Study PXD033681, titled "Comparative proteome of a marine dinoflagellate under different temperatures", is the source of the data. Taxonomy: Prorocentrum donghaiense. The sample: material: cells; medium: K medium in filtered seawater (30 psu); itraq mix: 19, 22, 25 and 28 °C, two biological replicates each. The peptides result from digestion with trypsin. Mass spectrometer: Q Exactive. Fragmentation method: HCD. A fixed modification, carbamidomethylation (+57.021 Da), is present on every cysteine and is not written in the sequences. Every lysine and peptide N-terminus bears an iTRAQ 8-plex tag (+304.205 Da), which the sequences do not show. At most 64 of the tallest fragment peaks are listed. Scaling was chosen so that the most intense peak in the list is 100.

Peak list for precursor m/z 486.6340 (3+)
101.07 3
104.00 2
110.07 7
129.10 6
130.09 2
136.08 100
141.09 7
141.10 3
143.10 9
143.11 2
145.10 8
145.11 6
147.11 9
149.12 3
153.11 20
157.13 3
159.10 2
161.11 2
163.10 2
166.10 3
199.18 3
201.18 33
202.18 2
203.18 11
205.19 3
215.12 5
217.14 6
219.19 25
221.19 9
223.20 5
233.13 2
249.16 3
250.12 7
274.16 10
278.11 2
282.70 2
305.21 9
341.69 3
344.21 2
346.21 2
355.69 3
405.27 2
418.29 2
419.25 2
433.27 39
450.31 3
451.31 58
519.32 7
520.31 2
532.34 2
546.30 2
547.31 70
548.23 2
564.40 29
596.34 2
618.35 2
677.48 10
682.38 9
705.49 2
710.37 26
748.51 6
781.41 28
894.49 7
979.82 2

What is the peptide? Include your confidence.
QNYALLK
Estimated confidence: 99%

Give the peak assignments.
y1 (451.31), y2 (564.40), y2++ (282.70), y3 (677.48), y4 (748.51), b1 (433.27), b2 (547.31), b3 (710.37), b4 (781.41), b5 (894.49), a1 (405.27), a2 (519.32), a3 (682.38), internal-NY-CO (250.12), internal-NY (278.11), immonium Q (101.07), immonium Y (136.08)

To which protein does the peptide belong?
Amine oxidase domain-containing protein (PCOR1329_LOCUS401, A0ABN9PBM8, Prorocentrum cordatum), residues 764 to 770; the same sequence is also encoded elsewhere (other genes: 4).

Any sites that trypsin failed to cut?
Zero missed sites.

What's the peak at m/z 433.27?
m/z 433.27 corresponds to b1, i.e. the first residue (Q), charge 1+.

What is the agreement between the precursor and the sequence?
Theoretical m/z = 486.6361, thus error = -4.2 ppm.